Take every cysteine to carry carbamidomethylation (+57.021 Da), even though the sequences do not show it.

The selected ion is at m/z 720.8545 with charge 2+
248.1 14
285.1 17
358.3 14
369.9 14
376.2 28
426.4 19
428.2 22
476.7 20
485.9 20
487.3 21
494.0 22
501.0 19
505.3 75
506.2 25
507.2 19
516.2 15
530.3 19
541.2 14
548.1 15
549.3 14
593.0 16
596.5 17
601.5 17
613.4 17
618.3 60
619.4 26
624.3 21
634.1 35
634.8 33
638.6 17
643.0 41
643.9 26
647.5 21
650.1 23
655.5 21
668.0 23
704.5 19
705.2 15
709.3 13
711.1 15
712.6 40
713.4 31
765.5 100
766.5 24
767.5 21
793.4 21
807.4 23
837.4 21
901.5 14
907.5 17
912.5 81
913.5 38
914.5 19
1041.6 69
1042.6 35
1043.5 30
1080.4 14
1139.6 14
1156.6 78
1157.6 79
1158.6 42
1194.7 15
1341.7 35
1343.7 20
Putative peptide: VGQDEFFLEQTK, 99%
Modifications: none
Chemical formula: C65H97N15O22
Calculated monoisotopic mass: 1439.6933 Da
Mass error: +0.8 ppm
Protein match: Ribosome biogenesis protein NOP53 (NOP53, Q9NZM5)
Position in protein: 207-218
Organism: Homo sapiens
Observed mass: 1439.694 Da
Specificity: one end was not made by the enzyme
Residues whose order the peaks leave open: T11-K12
Peak annotations: 248.1: y2, 376.2: y3, 505.3: y4, 618.3: y5, 765.5: y6, 912.5: y7, 1041.6: y8, 1156.6: y9, 643.0: y10²⁺, 1341.7: y11, 285.1: b3, 487.3: y4-H2O, 1139.6: y9-NH3, 506.2: y4 iso1, 619.4: y5 iso1, 766.5: y6 iso1, 913.5: y7 iso1, 1042.6: y8 iso1

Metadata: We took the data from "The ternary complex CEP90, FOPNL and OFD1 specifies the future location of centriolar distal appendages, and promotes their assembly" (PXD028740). Sample from Homo sapiens. Sample details: strain: HEK293 Flp-In T-REx; material: centrosome-nucleus complexes; extract: streptavidin pull-down (BioID). The protease used was trypsin. Spectra from Orbitrap Fusion, fragmentation method CID. Fragment masses are of low resolution, good to about 0.5 m/z.